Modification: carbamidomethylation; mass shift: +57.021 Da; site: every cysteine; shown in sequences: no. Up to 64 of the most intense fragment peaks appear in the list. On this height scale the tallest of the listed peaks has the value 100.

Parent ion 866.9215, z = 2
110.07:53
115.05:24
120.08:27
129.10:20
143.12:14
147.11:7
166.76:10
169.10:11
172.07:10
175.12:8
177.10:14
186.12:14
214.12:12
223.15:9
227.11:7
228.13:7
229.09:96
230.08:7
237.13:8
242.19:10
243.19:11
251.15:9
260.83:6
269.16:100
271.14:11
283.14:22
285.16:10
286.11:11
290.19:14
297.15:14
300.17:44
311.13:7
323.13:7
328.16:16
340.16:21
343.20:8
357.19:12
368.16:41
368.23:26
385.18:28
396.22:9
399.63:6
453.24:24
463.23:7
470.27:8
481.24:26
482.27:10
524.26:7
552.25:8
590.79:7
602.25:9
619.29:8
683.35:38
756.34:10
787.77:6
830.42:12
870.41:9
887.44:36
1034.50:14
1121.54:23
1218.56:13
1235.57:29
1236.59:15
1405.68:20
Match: GGNVGINSFGFGGSNVHI - 99%
Mods: none
Calculated monoisotopic mass: 1731.8329 Da
Precursor mass error: -2.6 ppm
Share of listed intensity explained: 69%
Taxon: Homo sapiens
Precursor neutral mass: 1731.828 Da
Annotation: 269.16 -> y2 | 229.09 -> b3 | 110.07 -> immonium H | 300.17 -> a4 | 368.16 -> b5-NH3 | 683.35 -> y7 | 887.44 -> y9 | 1235.57 -> y12 | 385.18 -> b5 | 120.08 -> immonium F | 368.23 -> y3 | 481.24 -> b6-NH3 | 115.05 -> b2 | 1121.54 -> y11 | 1405.68 -> y14 | 328.16 -> b4 | 1034.50 -> y10 | 186.12 -> int(NV-CO) | 1218.56 -> y12-NH3 | 830.42 -> y8 | 214.12 -> int(NV) | 357.19 -> a5 | 271.14 -> int(GNV) | 172.07 -> int(GN) | 482.27 -> y4 | 285.16 -> int(GIN) | 870.41 -> y9-NH3 | 251.15 -> y2-H2O | 237.13 -> int(VH) | 311.13 -> b4-NH3 | 228.13 -> int(IN)

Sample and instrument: Species of origin: Homo sapiens. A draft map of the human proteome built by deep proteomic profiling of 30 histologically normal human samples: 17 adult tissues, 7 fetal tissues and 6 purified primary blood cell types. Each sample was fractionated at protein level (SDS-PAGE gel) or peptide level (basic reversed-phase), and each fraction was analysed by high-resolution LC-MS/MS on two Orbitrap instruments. Acquired with HCD fragmentation.